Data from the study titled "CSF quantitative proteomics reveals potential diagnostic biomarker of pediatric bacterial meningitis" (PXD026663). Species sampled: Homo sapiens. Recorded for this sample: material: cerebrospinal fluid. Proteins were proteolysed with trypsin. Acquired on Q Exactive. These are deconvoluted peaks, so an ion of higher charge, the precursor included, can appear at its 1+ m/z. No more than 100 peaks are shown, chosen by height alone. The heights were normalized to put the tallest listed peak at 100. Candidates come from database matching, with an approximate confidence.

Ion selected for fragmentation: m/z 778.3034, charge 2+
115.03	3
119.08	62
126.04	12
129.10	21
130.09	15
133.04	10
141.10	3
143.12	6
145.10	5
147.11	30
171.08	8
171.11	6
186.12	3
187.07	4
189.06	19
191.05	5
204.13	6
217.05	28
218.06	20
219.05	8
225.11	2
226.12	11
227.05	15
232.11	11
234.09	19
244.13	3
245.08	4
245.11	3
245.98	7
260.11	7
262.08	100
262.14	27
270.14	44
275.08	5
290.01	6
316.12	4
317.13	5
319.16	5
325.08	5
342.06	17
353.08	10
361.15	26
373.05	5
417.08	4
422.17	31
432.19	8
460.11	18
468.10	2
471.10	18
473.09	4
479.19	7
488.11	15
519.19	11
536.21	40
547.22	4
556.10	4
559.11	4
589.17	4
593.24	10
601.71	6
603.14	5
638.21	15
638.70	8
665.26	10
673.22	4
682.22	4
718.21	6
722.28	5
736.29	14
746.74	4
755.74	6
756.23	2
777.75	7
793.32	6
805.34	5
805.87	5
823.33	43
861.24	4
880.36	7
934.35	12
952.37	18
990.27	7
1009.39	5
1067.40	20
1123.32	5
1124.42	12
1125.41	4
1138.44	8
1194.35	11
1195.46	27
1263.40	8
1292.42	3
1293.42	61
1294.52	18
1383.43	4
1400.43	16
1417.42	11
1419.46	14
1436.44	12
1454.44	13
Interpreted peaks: {"147.11": "y1", "262.14": "y2", "422.17": "y3", "536.21": "y4", "665.26": "y5", "736.29": "y6", "823.33": "y7", "952.37": "y8", "1124.42": "y9", "1195.46": "y10", "1294.52": "y11", "262.08": "b2", "361.15": "b3", "432.19": "b4", "129.10": "y1-H2O", "130.09": "y1-NH3", "244.13": "y2-H2O", "245.11": "y2-NH3", "519.19": "y4-NH3", "934.35": "y8-H2O", "234.09": "a2", "133.04": "Imm-C(cam)"}
Peptide matches: {"TC[Carbamidomethyl]VAD[Carbamidomethyl]ESAENC[Carbamidomethyl]DK": 0.50, "TC[Carbamidomethyl]VADE[Carbamidomethyl]SAENC[Carbamidomethyl]DK": 0.25, "none of these": 0.25}
Too few site-determining ions to place the modification firmly.
Precursor neutral mass: 1554.592 Da